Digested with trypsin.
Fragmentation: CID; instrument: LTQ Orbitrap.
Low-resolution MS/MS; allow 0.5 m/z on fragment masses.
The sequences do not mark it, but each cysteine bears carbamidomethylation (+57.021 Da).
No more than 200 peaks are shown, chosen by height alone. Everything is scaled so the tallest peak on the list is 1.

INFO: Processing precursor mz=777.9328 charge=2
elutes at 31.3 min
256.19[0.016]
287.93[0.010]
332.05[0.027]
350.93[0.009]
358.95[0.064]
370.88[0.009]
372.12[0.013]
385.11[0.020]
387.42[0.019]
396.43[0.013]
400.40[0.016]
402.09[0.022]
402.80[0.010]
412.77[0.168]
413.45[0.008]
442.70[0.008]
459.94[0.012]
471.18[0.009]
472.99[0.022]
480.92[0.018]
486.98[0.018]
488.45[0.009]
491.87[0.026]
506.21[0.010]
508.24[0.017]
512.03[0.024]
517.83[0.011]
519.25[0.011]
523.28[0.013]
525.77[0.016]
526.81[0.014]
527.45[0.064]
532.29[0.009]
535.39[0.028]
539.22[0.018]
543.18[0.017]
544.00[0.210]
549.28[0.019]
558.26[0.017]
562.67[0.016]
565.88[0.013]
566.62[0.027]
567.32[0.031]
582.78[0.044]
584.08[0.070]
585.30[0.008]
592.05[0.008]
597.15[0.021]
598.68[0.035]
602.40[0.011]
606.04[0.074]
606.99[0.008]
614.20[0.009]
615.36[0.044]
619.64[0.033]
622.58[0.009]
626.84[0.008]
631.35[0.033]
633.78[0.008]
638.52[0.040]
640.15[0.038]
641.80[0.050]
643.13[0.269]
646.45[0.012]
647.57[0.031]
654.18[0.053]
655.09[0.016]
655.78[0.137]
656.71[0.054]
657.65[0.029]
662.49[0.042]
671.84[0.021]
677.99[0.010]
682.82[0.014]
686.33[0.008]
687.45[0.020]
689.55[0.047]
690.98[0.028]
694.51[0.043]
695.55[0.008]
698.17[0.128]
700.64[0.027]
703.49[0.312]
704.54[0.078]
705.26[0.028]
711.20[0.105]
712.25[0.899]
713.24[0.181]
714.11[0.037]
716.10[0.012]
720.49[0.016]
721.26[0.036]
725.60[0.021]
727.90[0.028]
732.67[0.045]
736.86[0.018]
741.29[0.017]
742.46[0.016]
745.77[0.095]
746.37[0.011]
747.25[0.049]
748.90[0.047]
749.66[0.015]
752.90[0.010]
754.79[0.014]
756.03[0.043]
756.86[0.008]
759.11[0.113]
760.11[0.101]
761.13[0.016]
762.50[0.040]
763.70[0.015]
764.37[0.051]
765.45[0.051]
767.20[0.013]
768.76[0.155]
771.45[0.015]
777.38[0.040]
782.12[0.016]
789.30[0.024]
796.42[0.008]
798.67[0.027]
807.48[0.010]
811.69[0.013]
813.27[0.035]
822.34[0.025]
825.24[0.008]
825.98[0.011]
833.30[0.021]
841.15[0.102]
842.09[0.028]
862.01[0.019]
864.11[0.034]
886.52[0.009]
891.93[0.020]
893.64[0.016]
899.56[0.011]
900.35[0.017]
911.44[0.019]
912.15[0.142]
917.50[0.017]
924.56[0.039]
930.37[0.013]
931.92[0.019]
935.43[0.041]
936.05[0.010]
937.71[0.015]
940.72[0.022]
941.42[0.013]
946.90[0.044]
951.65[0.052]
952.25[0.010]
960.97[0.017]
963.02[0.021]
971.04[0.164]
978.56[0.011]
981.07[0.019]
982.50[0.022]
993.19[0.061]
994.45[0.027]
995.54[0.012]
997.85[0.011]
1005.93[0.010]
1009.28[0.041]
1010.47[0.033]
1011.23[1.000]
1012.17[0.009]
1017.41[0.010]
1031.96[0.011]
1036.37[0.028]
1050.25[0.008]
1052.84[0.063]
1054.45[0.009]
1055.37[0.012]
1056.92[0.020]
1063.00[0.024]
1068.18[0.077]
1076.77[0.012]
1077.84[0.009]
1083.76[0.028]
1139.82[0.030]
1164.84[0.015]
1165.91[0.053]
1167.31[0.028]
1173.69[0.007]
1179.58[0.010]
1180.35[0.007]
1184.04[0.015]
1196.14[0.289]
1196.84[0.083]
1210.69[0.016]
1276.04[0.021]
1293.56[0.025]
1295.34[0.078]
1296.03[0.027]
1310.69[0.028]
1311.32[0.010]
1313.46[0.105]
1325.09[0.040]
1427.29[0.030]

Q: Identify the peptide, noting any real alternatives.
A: IQENVEKAVGQNIL, 0.99

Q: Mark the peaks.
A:
  358.95 y3
  544.00 y5
  643.13 y6
  1313.46 y12
  584.08 b5
  841.15 b7
  912.15 b8
  1011.23 b9
  655.78 b12^2
  1295.34 y12-H2O
  993.19 b9-H2O
  712.25 b13^2 or y13-H2O^2
  768.76 precursor-H2O^2
  842.09 b7 13C
  1012.17 b9 13C